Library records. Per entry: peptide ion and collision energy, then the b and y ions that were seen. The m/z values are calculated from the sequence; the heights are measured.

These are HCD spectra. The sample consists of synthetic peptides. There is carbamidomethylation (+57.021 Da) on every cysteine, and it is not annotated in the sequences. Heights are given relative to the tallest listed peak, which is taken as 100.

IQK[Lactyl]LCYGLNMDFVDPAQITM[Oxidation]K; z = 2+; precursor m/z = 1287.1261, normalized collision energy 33
442.2660 100 <b3>
804.4284 80 <y7>
395.1959 31 <y3>
242.1499 26 <b2>
508.2799 22 <y4>
919.4553 19 <y8>
294.1482 14 <y2>
555.3501 12 <b4>
636.3385 11 <y5>
1411.6595 9 <y12>
147.1128 6 <y1>

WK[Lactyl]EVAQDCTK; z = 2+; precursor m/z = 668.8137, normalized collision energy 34
387.2027 100 <b2>
516.2453 64 <b3>
147.1128 42 <y1>
248.1605 24 <y2>
615.3137 12 <b4>

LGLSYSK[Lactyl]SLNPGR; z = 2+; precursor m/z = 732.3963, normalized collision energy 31
930.5003 100 <y8>
329.1932 92 <y3>
643.3522 82 <y6>
1180.5957 71 <y10>
171.1128 51 <b2>
175.1190 50 <y1>
1093.5636 46 <y9>
443.2361 43 <y4>
843.4683 41 <y7>
556.3202 27 <y5>
371.2289 17 <b4>
411.2238 13 <b7^2+>
547.2855 9 <y9^2+>
1350.7012 8 <y12>
1293.6797 8 <y11>
422.2378 7 <y7^2+>
232.1404 7 <y2>
647.3435 6 <y11^2+>
511.2819 5 <b9^2+>
590.8015 4 <y10^2+>
465.7538 4 <y8^2+>
621.3243 4 <b6>
1021.5565 4 <b9>
322.1797 3 <y6^2+>
534.2922 1 <b5>
1135.5994 1 <b10>

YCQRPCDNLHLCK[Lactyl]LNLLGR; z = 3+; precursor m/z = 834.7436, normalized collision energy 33
175.1190 100 <y1>
885.5516 90 <y7>
1094.4142 85 <b8>
685.4355 79 <y6>
572.3515 54 <y5>
232.1404 41 <y2>
345.2245 23 <y3>
458.3085 17 <y4>
980.3713 8 <b7>

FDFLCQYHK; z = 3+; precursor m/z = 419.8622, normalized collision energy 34
735.3243 100 <y5>
263.1026 74 <b2>
284.1717 70 <y2>
848.4083 47 <y6>
447.2350 33 <y3>
147.1128 31 <y1>
575.2936 18 <y4>
424.7078 13 <y6^2+>
410.1711 11 <b3>
368.1658 11 <y5^2+>
498.2420 4 <y7^2+>
555.7555 3 <y8^2+>

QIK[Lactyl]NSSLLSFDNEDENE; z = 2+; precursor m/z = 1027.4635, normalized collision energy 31
262.1034 100 <y2>
442.2660 74 <b3>
506.1729 41 <y4>
843.4570 39 <b7>
242.1499 39 <b2>
1098.3859 35 <y9>
956.5411 35 <b8>
148.0604 33 <y1>
643.3409 33 <b5>
556.3090 26 <b4>
1211.4698 20 <y10>
391.1460 19 <y3>
635.2155 19 <y5>
1305.6685 18 <b11>
864.2853 16 <y7>
1043.5731 13 <b9>
478.7742 11 <b8^2+>
1011.3538 10 <y8>
730.3730 9 <b6>
774.8807 7 <b13^2+>
749.2584 7 <y6>
953.9369 7 <b16^2+>
1190.6416 7 <b10>
1663.7810 4 <b14>
1792.8236 4 <b15>
963.4342 1 <y16^2+>

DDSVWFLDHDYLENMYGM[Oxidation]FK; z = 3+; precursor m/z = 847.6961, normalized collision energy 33
231.0612 100 <b2>
318.0932 96 <b3>
661.3014 64 <y5>
498.2381 61 <y4>
294.1812 41 <y2>
906.3848 39 <y7>
147.1128 32 <y1>
1035.4274 31 <y8>
792.3419 30 <y6>
1230.5062 29 <b10>
1393.5696 28 <b11>
969.9237 19 <y15^2+>
417.1616 18 <b4>
1148.5115 17 <y9>
603.2409 15 <b5>
1426.6018 15 <y11>
441.2166 15 <y3>
1062.9634 14 <y16^2+>
782.3340 12 <y12^2+>
978.4203 11 <b8>
1506.6536 11 <b12>
1311.5748 11 <y10>
896.3895 9 <y14^2+>
839.8474 6 <y13^2+>
1563.6606 5 <y12>
1635.6962 5 <b13>
331.1544 5 <y5^2+>
1115.4792 4 <b9>
1678.6876 4 <y13>
1112.4976 3 <y17^2+>
396.6746 2 <y6^2+>
1791.7717 2 <y14>

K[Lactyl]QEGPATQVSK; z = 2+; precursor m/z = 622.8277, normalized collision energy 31
329.1819 100 <b2>
916.4734 99 <y9>
147.1128 68 <y1>
787.4308 59 <y8>
234.1448 52 <y2>
730.4094 35 <y7>
458.2245 28 <b3>
683.3359 14 <b6>
562.3195 13 <y5>
1044.5320 12 <y10>
549.7749 10 <b10^2+>
612.2988 6 <b5>
784.3835 5 <b7>
461.2718 5 <y4>
394.2191 4 <y8^2+>
506.2589 4 <b9^2+>
912.4421 4 <b8>
1098.5426 3 <b10>
458.7404 1 <y9^2+>
317.1819 1 <y6^2+>

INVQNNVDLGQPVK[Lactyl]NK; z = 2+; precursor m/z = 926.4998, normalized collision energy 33
657.3930 100 <y5>
228.1343 69 <b2>
1070.5841 41 <y9>
842.4730 40 <y7>
461.2718 40 <y3>
1397.7383 20 <y12>
147.1128 18 <y1>
955.5571 17 <y8>
327.2027 17 <b3>
261.1557 17 <y2>
1283.6954 16 <y11>
1169.6525 16 <y10>

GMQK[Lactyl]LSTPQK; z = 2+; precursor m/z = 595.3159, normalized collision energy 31
372.2242 100 <y3>
560.3038 66 <y5>
673.3879 58 <y6>
873.5040 50 <y7>
189.0692 29 <b2>
147.1128 29 <y1>
473.2718 28 <y4>
1001.5626 20 <y8>
517.2439 18 <b4>
317.1278 17 <b3>
501.2849 12 <y8^2+>
275.1714 9 <y2>
522.2631 9 <b9^2+>
630.3279 5 <b5>
818.4077 4 <b7>
717.3600 3 <b6>
437.2556 1 <y7^2+>
1043.5190 1 <b9>

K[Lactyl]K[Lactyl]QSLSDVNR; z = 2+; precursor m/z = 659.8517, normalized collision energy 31
918.4639 100 <y8>
401.2395 87 <b2>
175.1190 48 <y1>
790.4053 47 <y7>
590.2892 43 <y5>
1118.5801 27 <y9>
388.2303 24 <y3>
529.2980 11 <b3>
503.2572 9 <y4>
703.3734 8 <y6>
289.1619 6 <y2>
559.7936 5 <y9^2+>
816.4462 2 <b6>
352.1903 1 <y6^2+>